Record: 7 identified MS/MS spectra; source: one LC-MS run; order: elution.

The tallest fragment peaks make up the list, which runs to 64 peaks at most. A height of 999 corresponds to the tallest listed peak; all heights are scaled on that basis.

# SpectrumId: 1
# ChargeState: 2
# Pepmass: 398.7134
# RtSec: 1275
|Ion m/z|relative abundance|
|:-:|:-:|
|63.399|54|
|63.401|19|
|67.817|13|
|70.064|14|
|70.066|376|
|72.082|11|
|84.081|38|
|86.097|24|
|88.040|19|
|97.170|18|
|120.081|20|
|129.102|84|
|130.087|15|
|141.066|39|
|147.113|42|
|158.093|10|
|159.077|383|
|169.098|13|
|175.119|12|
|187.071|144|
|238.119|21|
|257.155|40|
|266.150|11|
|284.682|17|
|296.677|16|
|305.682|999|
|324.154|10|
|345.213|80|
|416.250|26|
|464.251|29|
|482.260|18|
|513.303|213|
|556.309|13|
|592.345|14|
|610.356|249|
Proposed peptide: DAPPAPTK (confidence 0.99)
Matched intensity: 90% | Bonds covered: 5 of 7
Fragment assignments: 70.07 -> imm P, 84.08 -> imm K-NH3, 88.04 -> a1, 129.10 -> y1-H2O, 130.09 -> y1-NH3, 147.11 -> y1, 159.08 -> a2, 169.10 -> internal-AP, 187.07 -> b2, 257.16 -> y5^2+, 266.15 -> internal-APP, 296.68 -> y6-H2O^2+, 305.68 -> y6^2+, 345.21 -> y3, 416.25 -> y4, 464.25 -> internal-PPAPT, 513.30 -> y5, 592.35 -> y6-H2O, 610.36 -> y6

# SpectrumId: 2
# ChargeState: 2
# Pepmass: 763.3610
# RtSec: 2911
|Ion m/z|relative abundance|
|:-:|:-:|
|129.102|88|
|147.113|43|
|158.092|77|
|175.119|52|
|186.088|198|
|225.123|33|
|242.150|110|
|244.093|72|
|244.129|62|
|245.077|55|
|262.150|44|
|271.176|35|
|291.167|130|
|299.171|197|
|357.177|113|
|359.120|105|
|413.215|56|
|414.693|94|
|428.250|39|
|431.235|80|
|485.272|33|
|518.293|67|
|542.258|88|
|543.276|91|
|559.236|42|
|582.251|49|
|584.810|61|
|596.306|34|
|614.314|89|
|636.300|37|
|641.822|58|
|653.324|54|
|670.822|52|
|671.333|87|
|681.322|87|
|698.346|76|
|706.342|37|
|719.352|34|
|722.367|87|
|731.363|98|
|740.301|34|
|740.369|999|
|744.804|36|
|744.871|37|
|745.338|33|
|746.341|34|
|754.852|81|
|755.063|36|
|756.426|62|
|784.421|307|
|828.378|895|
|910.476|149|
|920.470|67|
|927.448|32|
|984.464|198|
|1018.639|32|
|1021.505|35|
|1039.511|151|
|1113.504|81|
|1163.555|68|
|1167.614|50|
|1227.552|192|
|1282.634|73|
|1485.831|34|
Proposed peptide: NALNEGVPM(+15.99)QGHSR (confidence 0.99)
Matched intensity: 45% | Bonds covered: 9 of 13
Fragment assignments: 158.09 -> a2, 175.12 -> y1, 186.09 -> b2, 262.15 -> y2, 271.18 -> a3, 299.17 -> b3, 357.18 -> internal-LNE, 413.22 -> b4, 414.69 -> y7^2+, 542.26 -> b5, 582.25 -> b6-NH3, 670.82 -> y12^2+, 681.32 -> b7-NH3, 698.35 -> b7, 706.34 -> y13^2+, 731.36 -> p-CH4SO^2+, 754.85 -> p-NH3^2+, 828.38 -> y7, 920.47 -> y9-CH4SO, 927.45 -> y8, 984.46 -> y9, 1113.50 -> y10, 1163.56 -> y11-CH4SO, 1227.55 -> y11

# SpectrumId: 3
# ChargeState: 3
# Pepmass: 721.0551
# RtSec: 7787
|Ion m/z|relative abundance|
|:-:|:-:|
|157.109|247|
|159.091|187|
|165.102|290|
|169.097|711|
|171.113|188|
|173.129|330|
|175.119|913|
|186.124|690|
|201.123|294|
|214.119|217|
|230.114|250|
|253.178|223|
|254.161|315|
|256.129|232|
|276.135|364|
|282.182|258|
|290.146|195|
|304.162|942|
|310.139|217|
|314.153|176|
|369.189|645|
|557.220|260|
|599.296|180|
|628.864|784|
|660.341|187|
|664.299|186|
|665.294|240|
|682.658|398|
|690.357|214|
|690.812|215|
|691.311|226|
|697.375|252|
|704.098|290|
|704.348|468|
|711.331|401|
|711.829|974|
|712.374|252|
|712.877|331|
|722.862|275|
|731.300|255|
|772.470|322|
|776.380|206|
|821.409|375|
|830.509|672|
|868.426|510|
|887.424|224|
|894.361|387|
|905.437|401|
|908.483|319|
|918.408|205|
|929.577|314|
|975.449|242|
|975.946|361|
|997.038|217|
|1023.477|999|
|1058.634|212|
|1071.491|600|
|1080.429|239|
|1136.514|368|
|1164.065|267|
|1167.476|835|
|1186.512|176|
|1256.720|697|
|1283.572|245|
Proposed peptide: APSSNAYTLPTEVSLQQVKK (confidence 0.90)
Matched intensity: 20% | Bonds covered: 7 of 19
Fragment assignments: 169.10 -> b2, 256.13 -> b3, 628.86 -> y11^2+, 691.31 -> b7, 697.38 -> y19^3+, 830.51 -> y7, 887.42 -> b9-H2O, 905.44 -> b9, 929.58 -> y8, 997.04 -> y18^2+, 1256.72 -> y11
Likely also present: RPDSAFFWEER/2 at m/z 720.34, with 175.12 -> y1, 254.16 -> b2, 304.16 -> y2, 369.19 -> b3, 1071.49 -> y8, 1136.51 -> b9, 1186.51 -> y9, 1283.57 -> y10

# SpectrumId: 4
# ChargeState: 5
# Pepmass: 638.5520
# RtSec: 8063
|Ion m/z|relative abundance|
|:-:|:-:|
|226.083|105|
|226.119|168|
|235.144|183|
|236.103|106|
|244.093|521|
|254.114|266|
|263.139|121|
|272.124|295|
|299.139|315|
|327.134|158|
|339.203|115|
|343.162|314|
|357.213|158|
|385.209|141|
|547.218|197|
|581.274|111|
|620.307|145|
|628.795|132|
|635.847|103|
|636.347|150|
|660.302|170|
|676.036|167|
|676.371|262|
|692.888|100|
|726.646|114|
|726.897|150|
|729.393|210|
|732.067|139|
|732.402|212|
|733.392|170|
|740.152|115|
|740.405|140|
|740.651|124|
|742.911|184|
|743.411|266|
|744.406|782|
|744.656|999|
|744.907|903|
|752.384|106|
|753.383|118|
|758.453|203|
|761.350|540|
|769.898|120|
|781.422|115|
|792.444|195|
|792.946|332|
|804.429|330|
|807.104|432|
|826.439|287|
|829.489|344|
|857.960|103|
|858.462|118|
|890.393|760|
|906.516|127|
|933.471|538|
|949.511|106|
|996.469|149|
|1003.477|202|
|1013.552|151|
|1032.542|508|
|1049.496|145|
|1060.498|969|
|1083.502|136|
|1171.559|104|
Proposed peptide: TIAELNKPGAPAPTLKENAGEASVANLDKLR (confidence 0.90)
Matched intensity: 15% | Bonds covered: 8 of 30
Fragment assignments: 339.20 -> y9^3+, 676.04 -> y19^3+, 676.37 -> y19^3+ isotope, 729.39 -> y14^2+, 732.07 -> y21^3+, 732.40 -> y21^3+ isotope, 758.45 -> y6, 807.10 -> y24^3+, 829.49 -> y7, 857.96 -> y16^2+, 858.46 -> y16^2+ isotope, 1013.55 -> y19^2+

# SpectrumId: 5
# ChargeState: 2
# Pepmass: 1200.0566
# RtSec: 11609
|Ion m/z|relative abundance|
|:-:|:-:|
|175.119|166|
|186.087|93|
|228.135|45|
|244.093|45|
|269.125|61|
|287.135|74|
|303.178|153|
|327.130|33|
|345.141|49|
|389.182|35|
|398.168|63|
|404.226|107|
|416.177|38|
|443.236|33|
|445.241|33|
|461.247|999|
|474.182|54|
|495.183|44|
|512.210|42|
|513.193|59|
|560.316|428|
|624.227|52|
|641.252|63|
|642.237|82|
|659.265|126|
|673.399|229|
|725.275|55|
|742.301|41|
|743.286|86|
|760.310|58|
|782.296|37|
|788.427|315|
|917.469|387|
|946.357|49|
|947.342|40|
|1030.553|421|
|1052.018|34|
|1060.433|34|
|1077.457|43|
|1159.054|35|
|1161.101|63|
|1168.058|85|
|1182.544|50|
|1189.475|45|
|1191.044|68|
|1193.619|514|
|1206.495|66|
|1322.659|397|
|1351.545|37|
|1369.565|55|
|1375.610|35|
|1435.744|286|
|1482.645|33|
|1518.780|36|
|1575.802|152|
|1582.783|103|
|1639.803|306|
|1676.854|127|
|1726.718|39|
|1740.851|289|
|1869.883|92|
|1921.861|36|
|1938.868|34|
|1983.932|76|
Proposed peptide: GQTENETGM(+15.99)LEYLEDIVGTQR (confidence 0.99)
Matched intensity: 93% | Bonds covered: 19 of 20
Fragment assignments: 175.12 -> y1, 186.09 -> b2, 244.09 -> internal-EN, 269.13 -> b3-H2O, 287.14 -> b3, 303.18 -> y2, 327.13 -> internal-TEN-H2O, 345.14 -> internal-TEN, 398.17 -> b4-H2O, 404.23 -> y3, 416.18 -> b4, 443.24 -> y4-H2O, 461.25 -> y4, 474.18 -> internal-TENE, 512.21 -> b5-H2O, 513.19 -> b5-NH3, 560.32 -> y5, 641.25 -> b6-H2O, 642.24 -> b6-NH3, 659.27 -> b6, 673.40 -> y6, 742.30 -> b7-H2O, 743.29 -> b7-NH3, 760.31 -> b7, 788.43 -> y7, 917.47 -> y8, 946.36 -> b9-H2O, 947.34 -> b9-NH3, 1030.55 -> y9, 1060.43 -> b10-NH3, 1077.46 -> b10, 1168.06 -> p-CH4SO^2+, 1189.48 -> b11-NH3, 1191.04 -> p-H2O^2+, 1193.62 -> y10, 1206.50 -> b11, 1322.66 -> y11, 1351.55 -> b12-H2O, 1369.57 -> b12, 1435.74 -> y12, 1482.65 -> b13, 1518.78 -> y13-CH4SO, 1575.80 -> y14-CH4SO, 1582.78 -> y13, 1639.80 -> y14, 1676.85 -> y15-CH4SO, 1726.72 -> b15, 1740.85 -> y15, 1869.88 -> y16, 1938.87 -> b17, 1983.93 -> y17

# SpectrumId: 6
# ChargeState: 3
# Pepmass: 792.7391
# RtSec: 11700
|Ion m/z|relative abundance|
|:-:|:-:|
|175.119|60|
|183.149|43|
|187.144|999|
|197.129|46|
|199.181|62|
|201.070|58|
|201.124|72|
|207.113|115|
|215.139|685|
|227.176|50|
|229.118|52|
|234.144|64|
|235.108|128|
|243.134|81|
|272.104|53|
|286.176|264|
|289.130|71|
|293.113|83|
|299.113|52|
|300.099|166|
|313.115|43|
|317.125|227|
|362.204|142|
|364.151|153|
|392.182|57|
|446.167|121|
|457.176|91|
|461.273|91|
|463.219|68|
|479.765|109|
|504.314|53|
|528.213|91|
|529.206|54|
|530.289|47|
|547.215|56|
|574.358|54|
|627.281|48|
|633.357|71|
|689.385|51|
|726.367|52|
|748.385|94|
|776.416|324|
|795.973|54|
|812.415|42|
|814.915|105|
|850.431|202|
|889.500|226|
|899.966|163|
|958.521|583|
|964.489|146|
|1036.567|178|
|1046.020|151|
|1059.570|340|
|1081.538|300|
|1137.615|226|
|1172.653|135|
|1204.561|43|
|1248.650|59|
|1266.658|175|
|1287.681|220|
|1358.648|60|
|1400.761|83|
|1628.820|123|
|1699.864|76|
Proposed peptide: TLAYEVAC(+125.05)LDITPLDETQKK (confidence 0.99)
Matched intensity: 68% | Bonds covered: 14 of 19
Fragment assignments: 187.14 -> a2, 197.13 -> b2-H2O, 201.12 -> internal-EV-CO, 207.11 -> internal-AY-CO, 215.14 -> b2, 229.12 -> internal-EV, 235.11 -> internal-AY, 286.18 -> b3, 293.11 -> internal-YE, 300.10 -> internal-AC(+125.05), 364.15 -> internal-AYE, 392.18 -> internal-YEV, 457.18 -> internal-C(+125.05)LD, 463.22 -> internal-AYEV, 479.77 -> y8^2+, 504.31 -> y4, 528.21 -> internal-EVAC(+125.05), 530.29 -> y9^2+, 633.36 -> y5, 748.39 -> b7, 814.92 -> y13^2+, 850.43 -> y14^2+, 899.97 -> y15^2+, 958.52 -> y8, 964.49 -> y16^2+, 1046.02 -> y17^2+, 1059.57 -> y9, 1081.54 -> y18^2+, 1172.65 -> y10, 1204.56 -> b10, 1287.68 -> y11, 1400.76 -> y12, 1628.82 -> b14, 1699.86 -> y14

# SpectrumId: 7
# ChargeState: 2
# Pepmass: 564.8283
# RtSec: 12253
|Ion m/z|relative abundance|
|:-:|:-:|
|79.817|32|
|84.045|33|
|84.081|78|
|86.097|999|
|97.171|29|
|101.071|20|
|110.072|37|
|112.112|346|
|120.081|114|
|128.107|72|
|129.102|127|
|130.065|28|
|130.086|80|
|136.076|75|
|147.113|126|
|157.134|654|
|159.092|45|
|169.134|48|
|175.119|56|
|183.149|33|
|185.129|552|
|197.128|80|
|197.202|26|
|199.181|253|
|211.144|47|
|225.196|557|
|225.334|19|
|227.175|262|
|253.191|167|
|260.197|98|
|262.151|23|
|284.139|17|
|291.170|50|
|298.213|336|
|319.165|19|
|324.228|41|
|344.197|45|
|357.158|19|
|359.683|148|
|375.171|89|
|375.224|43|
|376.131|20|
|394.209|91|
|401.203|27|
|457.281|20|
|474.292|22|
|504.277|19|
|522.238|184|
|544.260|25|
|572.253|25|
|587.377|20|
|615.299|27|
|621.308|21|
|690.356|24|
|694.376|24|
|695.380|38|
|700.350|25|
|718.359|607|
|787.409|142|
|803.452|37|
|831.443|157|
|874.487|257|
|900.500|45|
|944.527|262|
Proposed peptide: AILLPVFC(+125.05)K (confidence 0.99)
Matched intensity: 67% | Bonds covered: 7 of 8
Fragment assignments: 84.08 -> imm K-NH3, 86.10 -> imm L/I, 120.08 -> imm F, 129.10 -> y1-H2O, 130.09 -> y1-NH3, 147.11 -> y1, 157.13 -> a2, 169.13 -> internal-PV-CO, 183.15 -> internal-LP-CO, 185.13 -> b2, 197.13 -> internal-PV, 199.18 -> internal-IL-CO, 211.14 -> internal-LP, 227.18 -> internal-IL, 298.21 -> b3, 324.23 -> internal-LLP, 344.20 -> internal-PVF, 357.16 -> y2-H2O, 359.68 -> y5^2+, 375.17 -> y2, 376.13 -> internal-FC(+125.05), 457.28 -> internal-LPVF, 522.24 -> y3, 572.25 -> internal-PVFC(+125.05), 621.31 -> y4, 718.36 -> y5, 831.44 -> y6, 944.53 -> y7

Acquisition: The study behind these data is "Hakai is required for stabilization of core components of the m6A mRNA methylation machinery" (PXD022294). The sample was taken from Drosophila melanogaster. Conditions of this sample: strain: S2R+; material: cells; genotype: control knockdown (lacZ dsRNA). Digestion of the proteins employed trypsin. Tandem mass spectra were obtained on Q Exactive Plus by means of HCD fragmentation.